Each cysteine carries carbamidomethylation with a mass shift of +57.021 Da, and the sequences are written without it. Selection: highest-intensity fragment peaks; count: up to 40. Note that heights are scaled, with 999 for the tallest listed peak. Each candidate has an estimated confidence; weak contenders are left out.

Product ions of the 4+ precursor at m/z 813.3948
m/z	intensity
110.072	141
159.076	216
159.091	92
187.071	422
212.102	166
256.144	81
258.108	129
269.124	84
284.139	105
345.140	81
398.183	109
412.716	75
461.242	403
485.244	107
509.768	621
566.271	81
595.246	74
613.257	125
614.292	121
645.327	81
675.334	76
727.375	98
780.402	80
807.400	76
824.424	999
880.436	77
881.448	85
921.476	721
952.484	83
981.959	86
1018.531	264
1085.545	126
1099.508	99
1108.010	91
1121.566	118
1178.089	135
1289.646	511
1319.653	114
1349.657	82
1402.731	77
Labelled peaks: y4 = 485.244; y5 +E = 614.292; y6 +L = 727.375; y7 +P = 824.424; y7++ = 412.716; y8 +P = 921.476; y8++ = 461.242; y9 +P = 1018.531; y9++ = 509.768; y12 +PSS = 1289.646; y12++ = 645.327; y13 +L = 1402.731; y19++ = 1085.545; y21++ +NA = 1178.089; y23++ +PW = 1319.653; b2 +GE = 187.071; b3 +A = 258.108; b4 +S = 345.140; b7 +GPN = 613.257; y7-NH3 = 807.400; b7-H2O = 595.246; b21-H2O++ = 1108.010; a2 = 159.076; internal-PN = 212.102; internal-PW-CO = 256.144; internal-GPN = 269.124; internal-PW = 284.139; internal-NPW = 398.183; internal-LEWH = 566.271; imm. H = 110.072; imm. W = 159.091
Plausible peptides:
  GEASGPNPWNATTLEWHLPSSPPPLENHSK: fairly high, 90%
Mods: none
Formula: C145H212N40O46
Intensity explained: 89%
Precursor neutral mass: 3249.550 Da
Residues the ladder does not order: G1-E2, G5-N7, P8-W9, N10-A11, T12-H17, P19-S21, N27-K30

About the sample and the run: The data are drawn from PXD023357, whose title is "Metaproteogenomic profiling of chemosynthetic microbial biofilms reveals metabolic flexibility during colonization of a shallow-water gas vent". Metaproteogenomic study of filamentous chemosynthetic microbial biofilms at a shallow-water CO2/H2S gas vent, comparing a young biofilm (grown 4 days on glass slides) with an established filament community on rocks. One sample of each stage was analysed by label-free metaproteomics, with metagenomes used for protein identification. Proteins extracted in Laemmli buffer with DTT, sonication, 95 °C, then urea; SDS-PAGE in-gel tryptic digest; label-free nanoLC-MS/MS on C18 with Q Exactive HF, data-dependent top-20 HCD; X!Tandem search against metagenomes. Sample details: organism: microbial mat metagenome (Epsilon- and Gammaproteobacteria); material: filamentous microbial biofilm; setting: shallow-water marine gas vent, about 3 m depth; extract: total protein, Laemmli buffer and urea, in-gel trypsin digest; method: label-free nanoLC-MS/MS, C18, Q Exactive HF, data-dependent acquisition. Digestion protease: trypsin.